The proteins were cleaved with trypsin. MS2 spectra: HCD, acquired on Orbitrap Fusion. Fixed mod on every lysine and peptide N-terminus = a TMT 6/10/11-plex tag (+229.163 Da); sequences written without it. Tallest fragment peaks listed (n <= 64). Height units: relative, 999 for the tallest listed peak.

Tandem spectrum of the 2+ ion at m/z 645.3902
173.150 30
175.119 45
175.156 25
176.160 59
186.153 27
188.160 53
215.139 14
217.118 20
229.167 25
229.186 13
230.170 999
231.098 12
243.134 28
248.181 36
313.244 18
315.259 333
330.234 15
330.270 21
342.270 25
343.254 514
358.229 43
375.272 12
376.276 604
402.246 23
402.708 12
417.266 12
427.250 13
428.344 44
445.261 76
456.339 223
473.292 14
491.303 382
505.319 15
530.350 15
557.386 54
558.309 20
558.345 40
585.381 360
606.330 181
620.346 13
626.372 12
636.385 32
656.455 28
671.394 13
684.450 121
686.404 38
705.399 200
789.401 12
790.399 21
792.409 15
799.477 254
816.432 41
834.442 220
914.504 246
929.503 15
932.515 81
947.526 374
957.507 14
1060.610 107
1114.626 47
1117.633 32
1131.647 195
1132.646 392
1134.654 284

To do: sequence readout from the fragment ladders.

Since the precursor at m/z 645.3902 has charge 2+, its neutral mass is 1288.766 Da.

y-ion ladder, read starting at the C-terminus, from H2O plus a proton (19.018):
y1 376.276: +357.258 = K(+229.16)
y2 491.303: +115.027 = D
y3 606.330: +115.027 = D
y4 705.399: +99.069 = V
y5 834.442: +129.043 = E
y6 947.526: +113.084 = L/I
The gap from the last y ion to the whole peptide (MH+) is 342.25, which corresponds to L/I with the terminal +229.16

b series (read from the N-terminus; start 1.007, a proton):
b1 343.254: +342.247 = L/I with the terminal +229.16
b2 456.339: +113.085 = L/I
b3 585.381: +129.042 = E
b4 684.450: +99.069 = V
b5 799.477: +115.027 = D
b6 914.504: +115.027 = D
(MH+ - H2O) less the final b ion: 357.26 = K(+229.16)

We match the spectrum to IIEVDDK, calculated mass 1288.764 Da. Caveat: nothing in these steps tells L from I.

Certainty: 99%
Explained peaks:
376.276: y1
491.303: y2
606.330: y3
705.399: y4
834.442: y5
947.526: y6
343.254: b1
456.339: b2
585.381: b3
684.450: b4
799.477: b5
914.504: b6
473.292: y2-H2O
816.432: y5-H2O
315.259: a1
428.344: a2
557.386: a3
656.455: a4
636.385: parent-H2O++
215.139: internal-IE-CO
243.134: internal-IE
230.170: tag ion